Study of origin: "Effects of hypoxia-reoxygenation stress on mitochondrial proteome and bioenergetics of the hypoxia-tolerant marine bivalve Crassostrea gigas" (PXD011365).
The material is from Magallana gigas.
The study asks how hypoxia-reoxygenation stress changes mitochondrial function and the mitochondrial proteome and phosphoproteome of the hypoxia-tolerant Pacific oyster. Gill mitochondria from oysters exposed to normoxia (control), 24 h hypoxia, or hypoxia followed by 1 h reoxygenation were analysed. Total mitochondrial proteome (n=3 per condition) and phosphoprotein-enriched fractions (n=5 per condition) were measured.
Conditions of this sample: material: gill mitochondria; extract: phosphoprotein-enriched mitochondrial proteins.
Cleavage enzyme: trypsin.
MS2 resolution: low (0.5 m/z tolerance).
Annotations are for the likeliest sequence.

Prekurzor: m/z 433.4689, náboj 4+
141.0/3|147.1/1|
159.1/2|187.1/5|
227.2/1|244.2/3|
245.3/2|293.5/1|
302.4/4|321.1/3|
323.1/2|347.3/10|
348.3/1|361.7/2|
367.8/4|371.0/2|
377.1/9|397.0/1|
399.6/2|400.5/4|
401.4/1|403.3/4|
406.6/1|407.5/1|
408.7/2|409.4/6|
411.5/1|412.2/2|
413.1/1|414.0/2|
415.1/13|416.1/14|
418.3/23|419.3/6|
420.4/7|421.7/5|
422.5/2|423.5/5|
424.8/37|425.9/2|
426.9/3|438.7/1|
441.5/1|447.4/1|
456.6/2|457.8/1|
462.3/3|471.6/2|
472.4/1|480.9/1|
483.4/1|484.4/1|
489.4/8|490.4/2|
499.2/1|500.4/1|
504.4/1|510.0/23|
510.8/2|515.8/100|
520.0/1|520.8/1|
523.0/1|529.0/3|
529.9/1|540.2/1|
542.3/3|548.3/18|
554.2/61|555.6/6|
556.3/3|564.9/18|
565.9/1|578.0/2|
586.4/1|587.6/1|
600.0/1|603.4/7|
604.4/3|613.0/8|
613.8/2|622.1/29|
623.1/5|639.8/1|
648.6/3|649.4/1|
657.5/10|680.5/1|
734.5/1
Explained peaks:
347.3 y3
418.3 y4
489.4 y5
603.4 y6
515.8 y15^3
554.2 y16^3
187.1 b2
244.2 b3
564.9 b11^2
377.1 b11^3
622.1 b12^2
657.5 b13^2
159.1 a2
415.1 y8^2 or b12^3
510.0 y15-H2O^3 or y15-NH3^3
548.3 y16-H2O^3 or y16-NH3^3
419.3 y4 M+1
490.4 y5 M+1
604.4 y6 M+1
Rank 1: ADGKEGEKSPENAATVK
Probability: 0.99
PTMs: none | Formula: C71H119N21O29 | Calculated monoisotopic mass: 1729.8483 Da | Bond coverage: 7 of 16 | Neutral mass: 1729.846 Da | Stretches of unproven order: K4-E11, T15-K17